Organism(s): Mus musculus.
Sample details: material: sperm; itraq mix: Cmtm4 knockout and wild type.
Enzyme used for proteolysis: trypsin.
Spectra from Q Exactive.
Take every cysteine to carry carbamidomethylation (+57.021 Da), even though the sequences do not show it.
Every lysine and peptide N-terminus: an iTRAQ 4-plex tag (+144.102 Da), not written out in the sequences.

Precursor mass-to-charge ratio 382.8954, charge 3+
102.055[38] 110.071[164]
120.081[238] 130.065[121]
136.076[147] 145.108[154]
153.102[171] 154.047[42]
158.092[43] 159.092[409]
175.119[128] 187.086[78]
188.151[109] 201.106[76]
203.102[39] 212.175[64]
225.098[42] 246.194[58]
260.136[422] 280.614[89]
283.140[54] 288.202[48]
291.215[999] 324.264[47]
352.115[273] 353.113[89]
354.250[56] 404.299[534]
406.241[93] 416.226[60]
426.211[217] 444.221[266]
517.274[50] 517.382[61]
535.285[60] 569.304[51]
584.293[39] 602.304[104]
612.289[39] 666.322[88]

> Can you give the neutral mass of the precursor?
M = (m/z − 1.00728) × 3 = 1145.664 Da.

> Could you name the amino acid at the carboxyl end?
K, lysine.

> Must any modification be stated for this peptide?
No, there is none to report.

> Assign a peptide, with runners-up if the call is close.
DPSWIIK - high, 98%

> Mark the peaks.
145.108	cleaved tag
159.092	imm(W)
260.136	b1
291.215	y1
404.299	y2
416.226	a3
426.211	b3-H2O
444.221	b3
517.382	y3
612.289	b4-H2O

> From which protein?
Presequence protease, mitochondrial (Pitrm1, Q8K411), residues 1030 to 1036.